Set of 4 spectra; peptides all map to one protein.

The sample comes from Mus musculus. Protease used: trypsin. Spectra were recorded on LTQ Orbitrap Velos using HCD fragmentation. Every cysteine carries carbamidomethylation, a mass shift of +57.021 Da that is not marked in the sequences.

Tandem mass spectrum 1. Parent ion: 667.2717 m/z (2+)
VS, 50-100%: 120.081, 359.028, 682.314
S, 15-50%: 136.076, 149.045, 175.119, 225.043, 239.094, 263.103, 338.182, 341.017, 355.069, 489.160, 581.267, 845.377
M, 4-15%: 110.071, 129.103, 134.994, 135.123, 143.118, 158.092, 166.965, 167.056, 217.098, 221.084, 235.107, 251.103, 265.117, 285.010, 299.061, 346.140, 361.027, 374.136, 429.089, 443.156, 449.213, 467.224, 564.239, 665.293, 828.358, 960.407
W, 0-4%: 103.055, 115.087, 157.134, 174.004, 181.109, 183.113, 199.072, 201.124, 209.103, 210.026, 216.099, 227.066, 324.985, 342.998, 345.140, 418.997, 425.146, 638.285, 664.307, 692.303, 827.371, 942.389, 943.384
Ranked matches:
1. (pyro)-QDFDYTNEYR 99%
Interpreted peaks: 120.081 F immonium | 682.314 y5 | 136.076 Y immonium | 338.182 y2 | 845.377 y6 | 581.267 y4 | 175.119 y1 | 263.103 int DF | 489.160 b4 | 374.136 b3 | 960.407 y7 | 346.140 a3 | 467.224 y3 | 235.107 int DF-CO | 665.293 y5-NH3 | 828.358 y6-NH3 | 158.092 y1-NH3 | 265.117 int YT | 449.213 y3-H2O | 564.239 y4-NH3 | 345.140 int TNE | 943.384 y7-NH3 | 827.371 y6-H2O | 664.307 y5-H2O | 199.072 a2 | 216.099 int TN | 942.389 y7-H2O | 227.066 b2

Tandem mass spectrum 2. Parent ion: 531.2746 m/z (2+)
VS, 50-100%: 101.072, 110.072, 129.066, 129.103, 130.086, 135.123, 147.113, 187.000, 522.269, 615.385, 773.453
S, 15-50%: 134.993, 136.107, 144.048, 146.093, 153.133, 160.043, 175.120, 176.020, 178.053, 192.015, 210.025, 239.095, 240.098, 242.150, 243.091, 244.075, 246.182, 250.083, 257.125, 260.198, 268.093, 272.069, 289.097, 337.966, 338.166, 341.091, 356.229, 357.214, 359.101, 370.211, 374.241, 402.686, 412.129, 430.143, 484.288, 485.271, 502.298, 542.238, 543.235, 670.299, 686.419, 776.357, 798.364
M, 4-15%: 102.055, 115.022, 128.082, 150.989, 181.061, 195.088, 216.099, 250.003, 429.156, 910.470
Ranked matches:
1. QCSALQQVK 99%
Interpreted peaks: 147.113 y1 | 129.103 y1-H2O | 773.453 y7 | 522.269 precursor-H2O++ | 615.385 y5 | 101.072 a1 | 130.086 y1-NH3 | 485.271 y4-NH3 | 542.238 b5-H2O | 246.182 y2 | 670.299 b6-H2O | 798.364 b7-H2O | 272.069 b2-NH3 | 686.419 y6 | 359.101 b3-NH3 | 502.298 y4 | 374.241 y3 | 484.288 y4-H2O | 357.214 y3-NH3 | 356.229 y3-H2O | 370.211 int LQQ | 289.097 b2 | 430.143 b4-NH3 | 429.156 b4-H2O

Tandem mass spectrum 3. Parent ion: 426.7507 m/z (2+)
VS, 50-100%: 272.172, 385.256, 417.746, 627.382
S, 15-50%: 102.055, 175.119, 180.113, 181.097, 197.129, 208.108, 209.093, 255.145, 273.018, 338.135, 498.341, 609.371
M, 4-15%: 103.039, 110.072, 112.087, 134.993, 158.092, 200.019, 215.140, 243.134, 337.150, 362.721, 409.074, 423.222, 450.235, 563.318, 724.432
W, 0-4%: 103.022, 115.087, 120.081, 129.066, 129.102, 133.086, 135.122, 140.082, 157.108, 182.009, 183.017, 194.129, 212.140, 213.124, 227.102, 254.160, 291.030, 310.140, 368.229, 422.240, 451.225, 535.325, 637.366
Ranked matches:
1. QPEILPR 99%
Interpreted peaks: 417.746 precursor-H2O++ | 272.172 y2 | 627.382 y5 | 385.256 y3 | 208.108 b2-H2O | 209.093 b2-NH3 | 175.119 y1 | 255.145 y2-NH3 | 338.135 b3-NH3 | 609.371 y5-H2O | 498.341 y4 | 102.055 E immonium | 215.140 int EI-CO | 563.318 b5-H2O | 337.150 b3-H2O | 450.235 b4-H2O | 724.432 y6 | 158.092 y1-NH3 | 112.087 R-NH3 immonium | 362.721 y6++ | 243.134 int EI | 227.102 int PE | 368.229 y3-NH3 | 254.160 y2-H2O | 157.108 y1-H2O

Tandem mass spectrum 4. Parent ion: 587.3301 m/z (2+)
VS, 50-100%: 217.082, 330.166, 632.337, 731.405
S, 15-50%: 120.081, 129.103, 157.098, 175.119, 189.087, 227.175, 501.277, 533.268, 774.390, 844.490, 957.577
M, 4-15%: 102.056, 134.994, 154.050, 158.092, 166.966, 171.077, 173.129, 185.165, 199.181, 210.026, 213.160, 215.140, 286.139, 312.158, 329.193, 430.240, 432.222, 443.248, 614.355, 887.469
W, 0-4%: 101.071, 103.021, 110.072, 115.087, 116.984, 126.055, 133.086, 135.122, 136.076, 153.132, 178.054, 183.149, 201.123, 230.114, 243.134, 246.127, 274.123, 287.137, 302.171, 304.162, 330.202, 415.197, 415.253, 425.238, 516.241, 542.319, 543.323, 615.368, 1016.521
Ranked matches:
1. SELLVVTQER 99%
Interpreted peaks: 217.082 b2 | 731.405 y6 | 632.337 y5 | 330.166 b3 | 844.490 y7 | 533.268 y4 | 189.087 a2 | 175.119 y1 | 957.577 y8 | 227.175 int LL | 199.181 int LL-CO | 443.248 b4 | 185.165 int LV-CO | 213.160 int LV | 312.158 b3-H2O | 432.222 y3 | 102.056 E immonium | 173.129 int VT-CO | 215.140 int EL-CO | 158.092 y1-NH3 | 516.241 y4-NH3 | 425.238 b4-H2O | 230.114 int TQ | 415.253 a4 | 243.134 int EL | 302.171 a3 | 304.162 y2 | 287.137 y2-NH3 | 201.123 int VT | 101.071 Q immonium | 415.197 y3-NH3 | 542.319 b5

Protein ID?
MORC family CW-type zinc finger protein 3 (Morc3, F7BJB9).

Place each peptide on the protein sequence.
QDFDYTNEYR (359-368), QPEILPR (478-484), SELLVVTQER (704-713), QCSALQQVK (789-797).

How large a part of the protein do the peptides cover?
They cover 36 of 942 residues (4%).